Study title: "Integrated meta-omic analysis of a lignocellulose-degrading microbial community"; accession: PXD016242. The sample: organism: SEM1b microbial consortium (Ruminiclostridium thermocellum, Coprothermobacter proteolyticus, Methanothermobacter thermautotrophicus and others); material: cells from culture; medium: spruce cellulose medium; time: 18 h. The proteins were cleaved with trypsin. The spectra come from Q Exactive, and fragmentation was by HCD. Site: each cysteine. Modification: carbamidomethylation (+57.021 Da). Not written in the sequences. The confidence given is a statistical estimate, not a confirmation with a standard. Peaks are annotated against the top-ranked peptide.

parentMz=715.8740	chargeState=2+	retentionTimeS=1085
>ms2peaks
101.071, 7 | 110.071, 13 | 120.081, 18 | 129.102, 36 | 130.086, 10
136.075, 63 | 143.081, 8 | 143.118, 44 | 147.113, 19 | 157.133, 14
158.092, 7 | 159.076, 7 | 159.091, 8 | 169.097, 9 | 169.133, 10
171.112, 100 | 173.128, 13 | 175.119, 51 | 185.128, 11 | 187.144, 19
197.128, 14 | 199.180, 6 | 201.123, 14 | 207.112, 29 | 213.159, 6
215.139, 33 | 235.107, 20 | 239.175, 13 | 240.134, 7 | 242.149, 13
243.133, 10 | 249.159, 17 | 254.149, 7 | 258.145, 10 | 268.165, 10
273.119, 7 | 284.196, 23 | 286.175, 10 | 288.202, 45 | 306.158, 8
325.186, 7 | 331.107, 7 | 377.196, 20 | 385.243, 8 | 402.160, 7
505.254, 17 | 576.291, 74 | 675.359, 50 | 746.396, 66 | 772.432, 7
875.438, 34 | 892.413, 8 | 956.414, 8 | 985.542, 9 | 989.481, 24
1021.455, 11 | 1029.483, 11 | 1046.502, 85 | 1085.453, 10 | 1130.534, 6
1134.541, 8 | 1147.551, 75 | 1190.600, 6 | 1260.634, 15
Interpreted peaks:
175.12,y1 +R
306.16,y2 +M
377.20,y3 +A
505.25,y4 +Q
576.29,y5 +A
675.36,y6 +V
746.40,y7 +A
875.44,y8 +E
989.48,y9 +N
1046.50,y10 +G
1147.55,y11 +T
1260.63,y12 +L
171.11,b2 +VA
284.20,b3 +L
385.24,b4 +T
158.09,y1-NH3
1029.48,y10-NH3
143.12,a2
157.13,internal AL-CO
159.08,internal TG
185.13,internal AL
187.14,internal LT-CO
197.13,internal LT-H2O
215.14,internal LT
242.15,internal AVA
268.17,internal ALT-H2O
273.12,internal TGN
286.18,internal ALT
402.16,internal TGNE
101.07,Imm-Q
Proposed peptides:
1. VALTGNEAVAQAMR: 99%
Elemental formula: C59H103N19O20S | Calculated mass: 1429.7347 Da | Mass error: -0.9 ppm | Intensity explained: 64% | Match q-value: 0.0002 | From protein: Pyruvate synthase subunit PorA (porA, F4LRY4) | Protein positions: 5-18 | Protein's organism: Tepidanaerobacter acetatoxydans | Order not fixed by the main ion series: V1-A2